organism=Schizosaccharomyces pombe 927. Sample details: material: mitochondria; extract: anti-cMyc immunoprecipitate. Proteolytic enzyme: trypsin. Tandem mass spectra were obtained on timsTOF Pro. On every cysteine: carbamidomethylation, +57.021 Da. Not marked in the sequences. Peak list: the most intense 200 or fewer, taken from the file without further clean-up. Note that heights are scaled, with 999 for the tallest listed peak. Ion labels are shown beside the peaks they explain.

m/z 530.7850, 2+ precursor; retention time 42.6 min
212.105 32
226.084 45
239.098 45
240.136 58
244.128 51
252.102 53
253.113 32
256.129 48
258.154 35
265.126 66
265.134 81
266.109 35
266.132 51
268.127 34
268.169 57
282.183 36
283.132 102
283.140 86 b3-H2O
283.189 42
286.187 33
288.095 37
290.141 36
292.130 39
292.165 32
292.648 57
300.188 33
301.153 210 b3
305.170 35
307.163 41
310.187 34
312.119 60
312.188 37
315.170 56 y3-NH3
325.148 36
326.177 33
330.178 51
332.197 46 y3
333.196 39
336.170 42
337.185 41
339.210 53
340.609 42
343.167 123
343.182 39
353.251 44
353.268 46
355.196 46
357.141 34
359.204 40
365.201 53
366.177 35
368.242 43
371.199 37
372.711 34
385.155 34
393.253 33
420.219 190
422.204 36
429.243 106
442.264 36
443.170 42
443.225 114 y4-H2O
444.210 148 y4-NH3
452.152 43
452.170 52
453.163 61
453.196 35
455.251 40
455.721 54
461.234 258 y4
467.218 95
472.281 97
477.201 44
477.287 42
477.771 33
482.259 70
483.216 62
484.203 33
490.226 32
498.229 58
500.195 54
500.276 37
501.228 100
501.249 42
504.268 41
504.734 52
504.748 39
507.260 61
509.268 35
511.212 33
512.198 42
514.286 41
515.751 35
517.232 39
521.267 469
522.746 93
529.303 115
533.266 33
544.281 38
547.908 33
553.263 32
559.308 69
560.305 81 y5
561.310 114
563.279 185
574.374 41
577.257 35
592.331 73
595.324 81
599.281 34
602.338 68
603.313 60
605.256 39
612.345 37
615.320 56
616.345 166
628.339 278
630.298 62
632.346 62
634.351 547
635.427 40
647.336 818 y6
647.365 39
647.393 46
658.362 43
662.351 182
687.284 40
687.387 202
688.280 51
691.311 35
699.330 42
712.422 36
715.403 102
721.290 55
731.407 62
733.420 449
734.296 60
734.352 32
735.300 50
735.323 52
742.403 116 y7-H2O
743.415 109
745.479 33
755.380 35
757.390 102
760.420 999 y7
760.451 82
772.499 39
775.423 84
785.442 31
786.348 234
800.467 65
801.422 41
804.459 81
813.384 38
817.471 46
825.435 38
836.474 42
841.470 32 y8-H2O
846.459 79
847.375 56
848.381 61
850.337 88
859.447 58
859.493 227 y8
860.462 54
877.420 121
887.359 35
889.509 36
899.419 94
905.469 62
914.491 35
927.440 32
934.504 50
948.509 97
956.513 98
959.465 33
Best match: NSVLSVENAK
Estimated probability: 99%
Alternative assignments: none close
Modifications: none
Calculated monoisotopic mass: 1059.5560 Da
Precursor mass error: -0.6 ppm
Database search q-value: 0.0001
From protein: Chromatin structure-remodeling complex subunit rsc9 (rsc9, Q9P7W8)
Protein's organism: Schizosaccharomyces pombe
Precursor neutral mass: 1059.555 Da
Order not shown by the fragments: N1-S2, N8-K10